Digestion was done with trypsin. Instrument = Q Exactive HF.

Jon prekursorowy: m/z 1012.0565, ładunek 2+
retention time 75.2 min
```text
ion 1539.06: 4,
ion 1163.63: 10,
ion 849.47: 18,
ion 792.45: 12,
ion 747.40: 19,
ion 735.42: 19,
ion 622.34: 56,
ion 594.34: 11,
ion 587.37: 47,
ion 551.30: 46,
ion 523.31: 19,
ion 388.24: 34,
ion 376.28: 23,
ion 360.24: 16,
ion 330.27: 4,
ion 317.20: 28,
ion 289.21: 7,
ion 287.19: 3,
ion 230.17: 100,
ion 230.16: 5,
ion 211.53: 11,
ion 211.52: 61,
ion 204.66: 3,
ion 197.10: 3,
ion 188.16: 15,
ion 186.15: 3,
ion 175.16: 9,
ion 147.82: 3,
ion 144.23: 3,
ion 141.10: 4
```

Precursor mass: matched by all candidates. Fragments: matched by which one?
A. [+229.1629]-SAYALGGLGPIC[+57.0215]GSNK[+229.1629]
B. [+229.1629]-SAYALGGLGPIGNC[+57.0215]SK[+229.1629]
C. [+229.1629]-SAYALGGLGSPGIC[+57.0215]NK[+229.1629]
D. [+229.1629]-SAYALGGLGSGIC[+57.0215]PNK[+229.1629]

D, that is, [+229.1629]-SAYALGGLGSGIC[+57.0215]PNK[+229.1629]. Number of matched b and y ions: 8 for A, 8 for B, 8 for C and 11 for D.

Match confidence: confident, 99%
Peaks accounted for:
* 230.17 = tag ion
* 622.34 = b4
* 587.37 = y3
* 551.30 = b3
* 388.24 = b2
* 317.20 = b1
* 376.28 = y1
* 735.42 = b5
* 747.40 = y4
* 523.31 = a3
* 849.47 = b7
* 360.24 = a2
* 792.45 = b6
* 594.34 = a4
* 1163.63 = b11
* 289.21 = a1